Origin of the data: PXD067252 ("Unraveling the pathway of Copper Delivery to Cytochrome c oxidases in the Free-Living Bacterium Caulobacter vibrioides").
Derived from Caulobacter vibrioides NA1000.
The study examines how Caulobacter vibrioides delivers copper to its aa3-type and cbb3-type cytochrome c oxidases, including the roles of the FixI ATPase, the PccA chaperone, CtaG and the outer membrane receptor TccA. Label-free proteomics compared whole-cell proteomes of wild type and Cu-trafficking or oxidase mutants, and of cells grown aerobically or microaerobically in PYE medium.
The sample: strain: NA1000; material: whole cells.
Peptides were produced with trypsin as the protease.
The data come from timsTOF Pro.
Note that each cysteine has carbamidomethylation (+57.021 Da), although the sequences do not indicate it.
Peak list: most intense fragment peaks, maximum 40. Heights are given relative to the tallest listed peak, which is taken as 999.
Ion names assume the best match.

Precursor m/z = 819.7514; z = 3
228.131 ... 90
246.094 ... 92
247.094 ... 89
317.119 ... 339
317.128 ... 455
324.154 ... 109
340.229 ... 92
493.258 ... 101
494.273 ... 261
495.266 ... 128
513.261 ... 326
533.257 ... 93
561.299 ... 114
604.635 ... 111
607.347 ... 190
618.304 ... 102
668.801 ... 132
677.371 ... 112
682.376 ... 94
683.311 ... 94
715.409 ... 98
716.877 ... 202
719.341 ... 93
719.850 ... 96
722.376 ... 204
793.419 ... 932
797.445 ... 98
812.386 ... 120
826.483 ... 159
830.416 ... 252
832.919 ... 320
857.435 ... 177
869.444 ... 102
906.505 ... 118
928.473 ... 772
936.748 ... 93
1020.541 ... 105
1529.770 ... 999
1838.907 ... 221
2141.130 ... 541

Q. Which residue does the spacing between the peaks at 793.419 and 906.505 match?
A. The gap amounts to 113.086; the matching residue is leucine or isoleucine (L/I) at residue mass 113.084.

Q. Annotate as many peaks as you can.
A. 494.273 -> y4 | 607.347 -> y5 | 722.376 -> y6 | 793.419 -> y7 | 906.505 -> y8 | 1020.541 -> y9 | 716.877 -> y12++ | 1529.770 -> y13 | 2141.130 -> y19 | 246.094 -> b2 | 317.128 -> b3 | 857.435 -> b8 | 928.473 -> b9 | 513.261 -> b10++ | 719.341 -> b13++ | 832.919 -> b15++ | 324.154 -> int. PPE

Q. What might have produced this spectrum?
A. MNAPFKPAAPPEWNLADLYVGR
Certainty: secure
Other candidates: none

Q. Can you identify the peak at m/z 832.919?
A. The ion b15++ gives the peak at m/z 832.919; it corresponds to the first 15 residues (MNAPFKPAAPPEWNL), charge 2+.

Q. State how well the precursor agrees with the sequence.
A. By calculation the m/z is 819.7510, which means an error of +0.5 ppm.

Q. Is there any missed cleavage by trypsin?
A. Zero.

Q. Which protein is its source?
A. Oligoendopeptidase F (CCNA_03422, A0A0H3CEW3), residues 1 to 22.